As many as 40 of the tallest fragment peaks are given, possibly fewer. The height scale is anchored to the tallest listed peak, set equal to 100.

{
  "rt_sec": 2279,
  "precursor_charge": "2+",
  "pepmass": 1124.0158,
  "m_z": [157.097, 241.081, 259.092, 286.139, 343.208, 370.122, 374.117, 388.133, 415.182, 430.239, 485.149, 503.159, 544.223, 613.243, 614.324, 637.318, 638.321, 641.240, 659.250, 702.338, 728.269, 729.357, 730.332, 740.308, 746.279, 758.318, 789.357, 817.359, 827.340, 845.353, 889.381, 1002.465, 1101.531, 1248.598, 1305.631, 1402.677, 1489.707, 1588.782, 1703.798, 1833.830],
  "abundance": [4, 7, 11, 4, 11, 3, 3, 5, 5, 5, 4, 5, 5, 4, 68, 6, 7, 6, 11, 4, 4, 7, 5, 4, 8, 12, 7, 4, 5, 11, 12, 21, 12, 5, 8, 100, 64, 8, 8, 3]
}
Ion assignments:
mz,ion
343.208,y3 +PAR
430.239,y4 +S
614.324,y6 +PS
729.357,y7 +D
889.381,y8 +C(cam)
1002.465,y9 +L
1101.531,y10 +V
1248.598,y11 +F
1305.631,y12 +G
1402.677,y13 +P
1489.707,y14 +S
1588.782,y15 +V
1703.798,y16 +D
157.097,b2 +GV
286.139,b3 +E
415.182,b4 +E
544.223,b5 +E
659.250,b6 +D
758.318,b7 +V
845.353,b8 +S
641.240,b6-H2O
740.308,b7-H2O
827.340,b8-H2O
817.359,a8
241.081,internal-EE-H2O
259.092,internal-EE
370.122,internal-EEE-H2O
374.117,internal-EED
388.133,internal-EEE
503.159,internal-EEED
Assignment: GVEEEDVSPGFVLC(cam)DPSSPAR (secure, 99%)
Modifications: carbamidomethylation on C14; Formula: C95H147N25O36S; Intensity explained: 89%; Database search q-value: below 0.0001; Taxon: Nezara viridula; Measured neutral mass: 2246.017 Da; Order not shown by the fragments: G1-V2, P16-S17, P19-R21

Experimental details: Sample species: Nezara viridula. Sample details: material: salivary glands; sex and stage: mature female; extract: soluble protein extract, trypsin digest. The digesting enzyme was trypsin. These spectra were measured on Q Exactive Plus.